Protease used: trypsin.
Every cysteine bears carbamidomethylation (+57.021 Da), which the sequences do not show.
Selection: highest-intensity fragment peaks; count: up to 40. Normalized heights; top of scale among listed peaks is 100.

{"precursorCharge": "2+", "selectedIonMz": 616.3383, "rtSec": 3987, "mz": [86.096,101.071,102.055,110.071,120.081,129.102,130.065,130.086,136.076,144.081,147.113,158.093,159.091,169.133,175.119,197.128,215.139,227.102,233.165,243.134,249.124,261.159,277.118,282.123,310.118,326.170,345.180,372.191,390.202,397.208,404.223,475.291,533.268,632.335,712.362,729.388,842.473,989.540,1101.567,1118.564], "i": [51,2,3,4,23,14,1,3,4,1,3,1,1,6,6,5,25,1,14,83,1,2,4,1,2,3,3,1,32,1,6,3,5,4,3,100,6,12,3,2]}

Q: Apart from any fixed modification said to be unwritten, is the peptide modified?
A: No, none.

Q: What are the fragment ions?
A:
y1 +R: 175.12
y4 +ASA: 404.22
y5 +E: 533.27
y6 +V: 632.34
y7 +P: 729.39
y8 +I: 842.47
y9 +F: 989.54
b2 +IE: 243.13
b3 +F: 390.20
y1-NH3: 158.09
y7-NH3: 712.36
b3-H2O: 372.19
a2: 215.14
internal PV-CO: 169.13
internal PV: 197.13
internal FI-CO: 233.17
internal EF-CO: 249.12
internal FI: 261.16
internal EF: 277.12
internal PVE: 326.17
internal PVEA: 397.21
immonium L/I: 86.10
immonium E: 102.06
immonium F: 120.08

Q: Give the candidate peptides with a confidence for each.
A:
1. IEFIPVEASAR - 99%

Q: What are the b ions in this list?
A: b2 and b3.